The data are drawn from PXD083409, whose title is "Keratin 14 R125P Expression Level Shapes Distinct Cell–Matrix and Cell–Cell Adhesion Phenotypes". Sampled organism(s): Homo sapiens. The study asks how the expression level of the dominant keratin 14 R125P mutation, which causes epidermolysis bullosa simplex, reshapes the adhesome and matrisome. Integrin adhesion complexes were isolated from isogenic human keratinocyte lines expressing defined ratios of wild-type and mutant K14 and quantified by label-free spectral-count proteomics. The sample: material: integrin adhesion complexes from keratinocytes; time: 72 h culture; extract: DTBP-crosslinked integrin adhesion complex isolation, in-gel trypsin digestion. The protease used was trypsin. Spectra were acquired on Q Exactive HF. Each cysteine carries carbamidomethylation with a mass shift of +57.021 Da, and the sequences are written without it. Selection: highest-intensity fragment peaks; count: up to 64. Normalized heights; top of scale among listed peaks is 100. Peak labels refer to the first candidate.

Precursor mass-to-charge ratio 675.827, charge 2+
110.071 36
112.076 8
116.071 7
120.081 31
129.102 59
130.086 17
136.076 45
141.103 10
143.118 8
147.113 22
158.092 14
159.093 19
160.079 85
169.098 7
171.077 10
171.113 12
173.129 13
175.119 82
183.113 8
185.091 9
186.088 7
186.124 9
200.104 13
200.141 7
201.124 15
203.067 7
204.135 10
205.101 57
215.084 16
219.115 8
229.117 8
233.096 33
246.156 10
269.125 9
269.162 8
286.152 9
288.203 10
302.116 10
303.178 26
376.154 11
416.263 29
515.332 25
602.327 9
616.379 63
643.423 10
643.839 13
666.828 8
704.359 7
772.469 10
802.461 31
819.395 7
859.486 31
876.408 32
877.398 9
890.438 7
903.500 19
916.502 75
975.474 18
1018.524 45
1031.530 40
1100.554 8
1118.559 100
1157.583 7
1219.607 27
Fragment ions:
158.092,y1-NH3
159.093,Imm-W
173.129,int. TV-CO
175.119,y1
183.113,int. TV-H2O
201.124,int. TV
203.067,int. SD
205.101,a2
215.084,b2-H2O
233.096,b2
286.152,y2-NH3
302.116,b3-H2O
303.178,y2
416.263,y3
515.332,y4
616.379,y5
666.828,parent-H2O²⁺
802.461,y6
859.486,y7
916.502,y8
1031.530,y9
1100.554,y10-H2O
1118.559,y10
1219.607,y11
Candidates, best first:
1. MTSDGGWTVIQR: very strong
Mods: none
Monoisotopic mass: 1349.6398 Da
Intensity explained: 53%
Backbone bonds with an ion: 11 of 11
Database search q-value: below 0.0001
Source protein: Angiopoietin-related protein 4 (ANGPTL4, Q9BY76)
Protein's organism: Homo sapiens
Neutral mass: 1349.639 Da
Order taken from the database: none